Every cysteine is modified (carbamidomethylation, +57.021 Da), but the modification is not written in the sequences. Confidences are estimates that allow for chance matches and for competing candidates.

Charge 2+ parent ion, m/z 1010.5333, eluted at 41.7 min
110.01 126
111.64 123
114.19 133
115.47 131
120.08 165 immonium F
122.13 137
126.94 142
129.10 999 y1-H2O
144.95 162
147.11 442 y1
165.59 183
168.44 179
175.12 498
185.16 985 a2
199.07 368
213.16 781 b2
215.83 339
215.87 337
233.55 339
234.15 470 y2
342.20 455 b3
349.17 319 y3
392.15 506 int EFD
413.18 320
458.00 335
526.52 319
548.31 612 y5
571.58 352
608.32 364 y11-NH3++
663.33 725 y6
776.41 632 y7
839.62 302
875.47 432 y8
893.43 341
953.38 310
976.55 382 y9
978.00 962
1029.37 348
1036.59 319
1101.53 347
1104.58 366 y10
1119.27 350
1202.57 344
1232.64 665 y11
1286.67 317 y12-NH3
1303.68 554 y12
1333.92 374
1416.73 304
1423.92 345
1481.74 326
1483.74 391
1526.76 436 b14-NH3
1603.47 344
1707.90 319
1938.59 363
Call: IVEFDLAQQTVIDAKDSK (99%)
Modifications: none; Elemental formula: C89H146N22O31; Theoretical neutral mass: 2019.0524 Da; Intensity explained: 49%; Cleavages seen: 13 of 17; Precursor neutral mass: 2019.052 Da; Order taken from the database: I1-V2, F4-L6, A14-K15

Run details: Recorded for this sample: run type: standard. The peptide ions were fragmented by HCD. The sample consists of synthetic peptides.